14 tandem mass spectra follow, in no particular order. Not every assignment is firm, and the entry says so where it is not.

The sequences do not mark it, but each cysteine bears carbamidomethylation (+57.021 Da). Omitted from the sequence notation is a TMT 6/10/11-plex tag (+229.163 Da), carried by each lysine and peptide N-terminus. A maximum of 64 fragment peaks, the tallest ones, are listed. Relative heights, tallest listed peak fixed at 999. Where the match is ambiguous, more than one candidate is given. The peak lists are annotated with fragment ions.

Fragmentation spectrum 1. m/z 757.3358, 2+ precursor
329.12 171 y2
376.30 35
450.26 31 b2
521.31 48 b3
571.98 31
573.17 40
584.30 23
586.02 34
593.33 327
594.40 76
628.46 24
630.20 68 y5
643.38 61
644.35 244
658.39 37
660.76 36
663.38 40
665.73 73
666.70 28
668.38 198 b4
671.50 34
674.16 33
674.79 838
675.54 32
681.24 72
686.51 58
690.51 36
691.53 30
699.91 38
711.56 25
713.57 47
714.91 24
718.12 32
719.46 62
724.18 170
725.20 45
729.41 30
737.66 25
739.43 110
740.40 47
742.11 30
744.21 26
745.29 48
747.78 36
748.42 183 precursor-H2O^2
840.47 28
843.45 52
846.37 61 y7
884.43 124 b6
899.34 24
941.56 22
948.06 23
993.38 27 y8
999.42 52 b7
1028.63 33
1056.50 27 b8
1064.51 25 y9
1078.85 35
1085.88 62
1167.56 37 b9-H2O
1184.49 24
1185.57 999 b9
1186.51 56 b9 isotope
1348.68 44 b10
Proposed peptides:
  GYAFSEDGEYF: 99%
Calculated mass: 1512.6612 Da; Precursor mass error: -2.7 ppm; Backbone bonds with an ion: 8 of 10; From protein: Prolyl endopeptidase (Prep, O70196); Residues: 129-139; Cleavage: one end was not made by the enzyme

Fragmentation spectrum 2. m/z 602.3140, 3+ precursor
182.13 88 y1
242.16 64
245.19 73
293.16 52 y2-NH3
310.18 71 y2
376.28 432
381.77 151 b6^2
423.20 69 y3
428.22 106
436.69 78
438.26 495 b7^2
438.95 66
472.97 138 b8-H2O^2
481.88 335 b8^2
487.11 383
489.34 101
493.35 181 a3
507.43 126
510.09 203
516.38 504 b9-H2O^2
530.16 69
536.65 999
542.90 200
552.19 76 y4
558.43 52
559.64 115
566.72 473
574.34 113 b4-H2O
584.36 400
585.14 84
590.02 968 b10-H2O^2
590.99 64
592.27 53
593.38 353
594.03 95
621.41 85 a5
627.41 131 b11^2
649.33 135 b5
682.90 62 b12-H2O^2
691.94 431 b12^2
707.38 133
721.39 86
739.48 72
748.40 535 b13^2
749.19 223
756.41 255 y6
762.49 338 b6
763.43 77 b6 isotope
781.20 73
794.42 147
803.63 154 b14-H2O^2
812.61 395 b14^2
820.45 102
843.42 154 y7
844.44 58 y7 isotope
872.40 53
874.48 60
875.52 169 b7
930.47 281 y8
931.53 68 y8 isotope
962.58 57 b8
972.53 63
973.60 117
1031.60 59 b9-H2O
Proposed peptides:
  AYGAGLLSSFGELQY: 90%
Calculated mass: 1803.9246 Da; Precursor mass error: -2.5 ppm; Backbone bonds with an ion: 9 of 14; From protein: Phenylalanine-4-hydroxylase (Pah, P04176); Residues: 342-356; Cleavage: one end was not made by the enzyme

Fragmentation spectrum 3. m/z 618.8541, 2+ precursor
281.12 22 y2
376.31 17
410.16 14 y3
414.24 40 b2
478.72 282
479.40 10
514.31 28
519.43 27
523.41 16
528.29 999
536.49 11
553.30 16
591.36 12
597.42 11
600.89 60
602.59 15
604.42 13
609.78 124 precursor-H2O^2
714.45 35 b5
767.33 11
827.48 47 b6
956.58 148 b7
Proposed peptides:
  ALSNVIEVY: 99%
Calculated mass: 1235.6964 Da; Precursor mass error: -2.3 ppm; Backbone bonds with an ion: 4 of 8; From protein: Protein S100-A8 (S100a8, P50115); Residues: 8-16; Cleavage: one end was not made by the enzyme

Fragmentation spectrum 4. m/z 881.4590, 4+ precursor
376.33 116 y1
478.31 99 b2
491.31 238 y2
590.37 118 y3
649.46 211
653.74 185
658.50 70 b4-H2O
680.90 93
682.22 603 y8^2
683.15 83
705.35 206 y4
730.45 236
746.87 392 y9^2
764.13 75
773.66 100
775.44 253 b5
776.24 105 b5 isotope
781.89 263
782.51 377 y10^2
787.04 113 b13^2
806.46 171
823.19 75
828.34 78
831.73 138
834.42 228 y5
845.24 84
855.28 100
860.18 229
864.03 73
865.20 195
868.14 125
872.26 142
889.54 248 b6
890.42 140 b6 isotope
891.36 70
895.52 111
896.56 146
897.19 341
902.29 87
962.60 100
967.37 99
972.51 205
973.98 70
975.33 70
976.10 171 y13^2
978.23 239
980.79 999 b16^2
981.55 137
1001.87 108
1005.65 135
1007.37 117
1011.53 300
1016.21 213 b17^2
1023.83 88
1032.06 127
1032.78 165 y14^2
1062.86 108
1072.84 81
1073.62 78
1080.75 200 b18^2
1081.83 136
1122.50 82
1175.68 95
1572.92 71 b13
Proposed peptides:
  TFPTVNPSTGEVICQVAEGN[+0.9840]KEDVDK: 90%
Calculated mass: 3521.8168 Da; Precursor mass error: -2.8 ppm; Backbone bonds with an ion: 13 of 25; From protein: Aldehyde dehydrogenase, mitochondrial (Aldh2, P11884); Residues: 55-80

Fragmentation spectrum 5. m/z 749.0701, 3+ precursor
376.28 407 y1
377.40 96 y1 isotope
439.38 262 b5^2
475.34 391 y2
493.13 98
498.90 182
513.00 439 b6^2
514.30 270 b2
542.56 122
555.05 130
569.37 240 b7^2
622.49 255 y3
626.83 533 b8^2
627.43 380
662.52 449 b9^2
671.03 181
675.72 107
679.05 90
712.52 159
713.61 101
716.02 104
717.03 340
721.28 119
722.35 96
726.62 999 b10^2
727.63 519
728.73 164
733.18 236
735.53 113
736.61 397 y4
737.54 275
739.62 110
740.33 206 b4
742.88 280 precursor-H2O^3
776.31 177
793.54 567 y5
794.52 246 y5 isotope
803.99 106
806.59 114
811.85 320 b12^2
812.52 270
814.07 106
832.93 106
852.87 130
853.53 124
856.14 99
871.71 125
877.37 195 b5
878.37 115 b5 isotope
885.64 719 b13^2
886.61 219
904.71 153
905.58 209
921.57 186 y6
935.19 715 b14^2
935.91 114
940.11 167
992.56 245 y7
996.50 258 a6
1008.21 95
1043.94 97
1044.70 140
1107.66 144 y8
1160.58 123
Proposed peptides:
  FHPEHFLDAQGNFVK at M+1: 99%
Calculated mass: 2243.1893 Da; Backbone bonds with an ion: 12 of 14

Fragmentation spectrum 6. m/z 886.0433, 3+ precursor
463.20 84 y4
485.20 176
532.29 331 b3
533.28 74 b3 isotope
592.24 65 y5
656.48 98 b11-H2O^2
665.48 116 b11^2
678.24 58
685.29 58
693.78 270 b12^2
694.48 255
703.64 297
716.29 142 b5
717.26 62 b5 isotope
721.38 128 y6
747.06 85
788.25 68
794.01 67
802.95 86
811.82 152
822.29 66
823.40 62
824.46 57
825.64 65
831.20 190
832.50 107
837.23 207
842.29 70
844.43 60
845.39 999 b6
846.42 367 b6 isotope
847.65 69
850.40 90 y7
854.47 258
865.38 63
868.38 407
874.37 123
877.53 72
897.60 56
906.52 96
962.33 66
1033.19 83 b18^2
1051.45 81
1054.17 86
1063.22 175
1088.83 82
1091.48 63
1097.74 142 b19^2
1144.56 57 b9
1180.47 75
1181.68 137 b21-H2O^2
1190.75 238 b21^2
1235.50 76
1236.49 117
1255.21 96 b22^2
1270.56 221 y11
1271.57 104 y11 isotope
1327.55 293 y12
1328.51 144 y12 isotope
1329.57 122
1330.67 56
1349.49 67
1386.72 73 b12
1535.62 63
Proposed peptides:
  NSTPSEPDSGQGPPPEEEEGEEE: 90%
Calculated mass: 2655.1147 Da; Precursor mass error: -2.5 ppm; Backbone bonds with an ion: 12 of 22; From protein: Hepatoma-derived growth factor (Hdgf, Q8VHK7); Residues: 198-220; Cleavage: one end was not made by the enzyme

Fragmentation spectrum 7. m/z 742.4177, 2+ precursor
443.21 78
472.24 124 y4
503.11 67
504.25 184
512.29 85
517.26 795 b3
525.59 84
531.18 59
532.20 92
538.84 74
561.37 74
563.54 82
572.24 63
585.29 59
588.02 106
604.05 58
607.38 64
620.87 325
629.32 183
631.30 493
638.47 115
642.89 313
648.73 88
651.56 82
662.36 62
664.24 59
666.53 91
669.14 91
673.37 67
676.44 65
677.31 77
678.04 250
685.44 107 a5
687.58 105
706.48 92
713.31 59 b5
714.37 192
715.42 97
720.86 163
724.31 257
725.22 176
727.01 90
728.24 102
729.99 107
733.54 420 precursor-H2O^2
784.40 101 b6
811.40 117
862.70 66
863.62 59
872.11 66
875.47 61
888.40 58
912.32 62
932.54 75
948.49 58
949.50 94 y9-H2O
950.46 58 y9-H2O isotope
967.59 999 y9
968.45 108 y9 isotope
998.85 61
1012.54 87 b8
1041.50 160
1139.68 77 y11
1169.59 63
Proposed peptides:
  DGDPVAVEALLR: 45%

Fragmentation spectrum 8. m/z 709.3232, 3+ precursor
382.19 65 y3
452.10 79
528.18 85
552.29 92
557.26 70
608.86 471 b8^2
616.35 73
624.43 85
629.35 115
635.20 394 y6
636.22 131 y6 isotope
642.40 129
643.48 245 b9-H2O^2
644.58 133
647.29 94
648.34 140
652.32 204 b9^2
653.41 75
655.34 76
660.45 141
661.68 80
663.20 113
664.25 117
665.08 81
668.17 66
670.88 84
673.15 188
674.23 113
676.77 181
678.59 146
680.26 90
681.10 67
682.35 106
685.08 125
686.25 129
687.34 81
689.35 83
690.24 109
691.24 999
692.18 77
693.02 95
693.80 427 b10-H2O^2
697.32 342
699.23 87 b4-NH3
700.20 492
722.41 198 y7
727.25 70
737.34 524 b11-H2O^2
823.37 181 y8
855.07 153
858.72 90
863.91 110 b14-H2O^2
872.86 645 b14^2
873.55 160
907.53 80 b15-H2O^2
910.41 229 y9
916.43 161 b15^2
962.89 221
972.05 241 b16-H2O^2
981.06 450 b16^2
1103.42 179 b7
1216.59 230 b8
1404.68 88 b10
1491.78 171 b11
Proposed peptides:
  NQEDEEEISTSPGVSEF: 90%
Calculated mass: 2124.9538 Da; Precursor mass error: -2.8 ppm; Backbone bonds with an ion: 8 of 16; From protein: Synapse-associated protein 1 (Syap1, A6K2N4); Residues: 268-284; Cleavage: one end was not made by the enzyme

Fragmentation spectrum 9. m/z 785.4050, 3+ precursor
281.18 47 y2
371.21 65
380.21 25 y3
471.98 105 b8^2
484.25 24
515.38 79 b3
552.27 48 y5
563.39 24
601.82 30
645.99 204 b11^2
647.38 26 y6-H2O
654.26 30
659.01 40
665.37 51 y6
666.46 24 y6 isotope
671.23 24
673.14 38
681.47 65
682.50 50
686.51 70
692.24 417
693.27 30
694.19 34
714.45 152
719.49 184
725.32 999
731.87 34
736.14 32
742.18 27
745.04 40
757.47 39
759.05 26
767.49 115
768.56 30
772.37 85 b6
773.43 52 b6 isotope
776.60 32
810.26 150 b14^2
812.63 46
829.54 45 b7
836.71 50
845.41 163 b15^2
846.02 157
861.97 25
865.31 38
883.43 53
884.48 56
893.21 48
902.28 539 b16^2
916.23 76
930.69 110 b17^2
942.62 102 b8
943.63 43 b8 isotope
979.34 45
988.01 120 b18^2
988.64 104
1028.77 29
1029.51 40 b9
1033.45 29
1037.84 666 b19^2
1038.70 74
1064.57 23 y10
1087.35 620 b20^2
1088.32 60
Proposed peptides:
  DGIGTVGISNFAQEALGDVVY: 90%
Calculated mass: 2353.2004 Da; Precursor mass error: -3.1 ppm; Backbone bonds with an ion: 13 of 20; Cleavage: one end was not made by the enzyme

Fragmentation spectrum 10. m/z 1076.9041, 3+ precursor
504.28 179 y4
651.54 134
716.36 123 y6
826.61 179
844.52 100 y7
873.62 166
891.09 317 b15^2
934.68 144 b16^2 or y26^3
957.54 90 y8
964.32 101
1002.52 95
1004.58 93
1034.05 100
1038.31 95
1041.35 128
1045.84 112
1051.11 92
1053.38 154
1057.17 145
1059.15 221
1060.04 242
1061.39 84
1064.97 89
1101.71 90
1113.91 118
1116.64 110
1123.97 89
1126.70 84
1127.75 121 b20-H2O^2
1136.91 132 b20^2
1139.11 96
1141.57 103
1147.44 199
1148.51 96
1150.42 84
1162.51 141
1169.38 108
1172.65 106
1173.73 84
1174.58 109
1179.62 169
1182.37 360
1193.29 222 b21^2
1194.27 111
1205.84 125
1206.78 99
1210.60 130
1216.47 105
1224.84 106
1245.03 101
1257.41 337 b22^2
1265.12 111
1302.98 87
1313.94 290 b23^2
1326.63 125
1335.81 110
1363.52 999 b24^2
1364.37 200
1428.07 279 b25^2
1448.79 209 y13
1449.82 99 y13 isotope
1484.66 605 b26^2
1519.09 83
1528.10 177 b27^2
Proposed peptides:
  VVHAVEVALATFNAESN[-17.0265]GSYLQLVEISR: 35%

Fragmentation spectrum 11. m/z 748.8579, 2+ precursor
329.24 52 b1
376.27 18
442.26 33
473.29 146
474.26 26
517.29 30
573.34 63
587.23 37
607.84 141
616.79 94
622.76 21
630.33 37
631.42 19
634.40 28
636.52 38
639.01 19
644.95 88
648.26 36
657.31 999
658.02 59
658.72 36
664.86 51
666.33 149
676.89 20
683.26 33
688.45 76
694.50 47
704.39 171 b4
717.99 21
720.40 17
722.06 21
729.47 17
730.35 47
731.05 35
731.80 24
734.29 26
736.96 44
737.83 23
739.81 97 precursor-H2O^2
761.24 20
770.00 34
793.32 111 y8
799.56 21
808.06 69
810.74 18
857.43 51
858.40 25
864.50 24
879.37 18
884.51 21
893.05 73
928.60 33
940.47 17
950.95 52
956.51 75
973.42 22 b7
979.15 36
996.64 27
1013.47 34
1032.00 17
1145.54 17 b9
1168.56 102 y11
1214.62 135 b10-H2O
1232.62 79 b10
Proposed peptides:
  VPDYPGDDGSVF: 99%
Calculated mass: 1495.7034 Da; Precursor mass error: -1.4 ppm; Backbone bonds with an ion: 5 of 11; From protein: Prostaglandin G/H synthase 1 (Ptgs1, Q63921); Residues: 584-595; Cleavage: one end was not made by the enzyme

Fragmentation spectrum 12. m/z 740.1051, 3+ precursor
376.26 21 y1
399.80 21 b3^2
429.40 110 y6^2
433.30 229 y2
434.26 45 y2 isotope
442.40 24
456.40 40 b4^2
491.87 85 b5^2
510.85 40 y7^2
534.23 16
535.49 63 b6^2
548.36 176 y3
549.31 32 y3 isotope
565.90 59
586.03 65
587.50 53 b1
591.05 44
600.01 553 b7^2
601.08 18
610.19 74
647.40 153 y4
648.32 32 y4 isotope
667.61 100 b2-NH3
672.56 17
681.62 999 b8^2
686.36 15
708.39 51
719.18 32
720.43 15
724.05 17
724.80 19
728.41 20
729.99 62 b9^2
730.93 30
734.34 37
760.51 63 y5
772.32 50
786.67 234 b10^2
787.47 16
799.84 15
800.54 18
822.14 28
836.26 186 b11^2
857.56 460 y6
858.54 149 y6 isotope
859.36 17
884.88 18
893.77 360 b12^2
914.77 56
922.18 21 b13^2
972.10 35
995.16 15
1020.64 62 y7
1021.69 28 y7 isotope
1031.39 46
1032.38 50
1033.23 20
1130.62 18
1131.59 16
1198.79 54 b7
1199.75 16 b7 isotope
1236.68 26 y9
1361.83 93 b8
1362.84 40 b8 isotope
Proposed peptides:
  KPNLASEYPLVDGK: 99%
Calculated mass: 2217.2978 Da; Precursor mass error: -1.9 ppm; Backbone bonds with an ion: 12 of 13; From protein: Hydroxymethylglutaryl-CoA synthase, mitochondrial (Hmgcs2, P22791); Residues: 243-256; Cleavage: one end was not made by the enzyme

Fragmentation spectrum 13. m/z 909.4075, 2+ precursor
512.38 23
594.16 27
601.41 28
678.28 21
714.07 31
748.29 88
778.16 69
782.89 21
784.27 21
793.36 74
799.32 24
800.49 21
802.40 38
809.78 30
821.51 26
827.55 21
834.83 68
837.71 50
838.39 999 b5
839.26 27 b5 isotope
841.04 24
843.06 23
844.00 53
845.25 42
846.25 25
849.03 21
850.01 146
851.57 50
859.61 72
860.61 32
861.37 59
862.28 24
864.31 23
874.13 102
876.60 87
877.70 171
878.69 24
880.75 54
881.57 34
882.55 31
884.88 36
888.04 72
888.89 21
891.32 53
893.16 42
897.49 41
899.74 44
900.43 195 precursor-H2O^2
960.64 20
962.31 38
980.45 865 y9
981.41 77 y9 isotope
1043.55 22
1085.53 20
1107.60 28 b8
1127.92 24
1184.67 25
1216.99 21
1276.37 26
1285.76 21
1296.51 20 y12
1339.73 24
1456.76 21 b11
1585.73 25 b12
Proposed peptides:
  EYCGVPGDGYEELT: 70%

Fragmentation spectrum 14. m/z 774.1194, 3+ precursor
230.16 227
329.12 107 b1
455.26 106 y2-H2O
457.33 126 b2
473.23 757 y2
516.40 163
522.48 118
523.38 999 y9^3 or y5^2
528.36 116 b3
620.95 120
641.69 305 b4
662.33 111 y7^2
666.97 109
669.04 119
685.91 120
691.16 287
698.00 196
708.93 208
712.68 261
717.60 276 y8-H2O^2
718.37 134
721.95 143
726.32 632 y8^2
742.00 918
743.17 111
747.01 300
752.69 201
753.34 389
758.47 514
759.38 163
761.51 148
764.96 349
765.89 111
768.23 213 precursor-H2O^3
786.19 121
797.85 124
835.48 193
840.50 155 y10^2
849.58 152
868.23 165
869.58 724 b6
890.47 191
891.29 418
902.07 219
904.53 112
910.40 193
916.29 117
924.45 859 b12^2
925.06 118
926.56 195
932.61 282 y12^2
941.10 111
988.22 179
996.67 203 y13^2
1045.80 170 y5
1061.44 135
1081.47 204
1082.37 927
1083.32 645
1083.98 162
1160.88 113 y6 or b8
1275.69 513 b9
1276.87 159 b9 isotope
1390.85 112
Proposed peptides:
  VQALLDQYN[+0.9840]SQKPK: 98%
Calculated mass: 2319.3407 Da; Precursor mass error: -1.9 ppm; Backbone bonds with an ion: 8 of 13; From protein: Catalase (Cat, P04762); Residues: 493-506

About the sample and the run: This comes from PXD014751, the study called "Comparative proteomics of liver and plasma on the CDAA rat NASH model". Organism(s): Rattus norvegicus. Sample details: strain: Han Wistar (RjHan:WI); time: 12 weeks on diet; diet: CDAA and CSAA animals mixed in one TMT plex. Peptides were generated by digestion with trypsin. Mass spectrometer: Orbitrap Fusion Lumos. Fragmentation method: CID. Fragment m/z values are accurate only to about 0.5.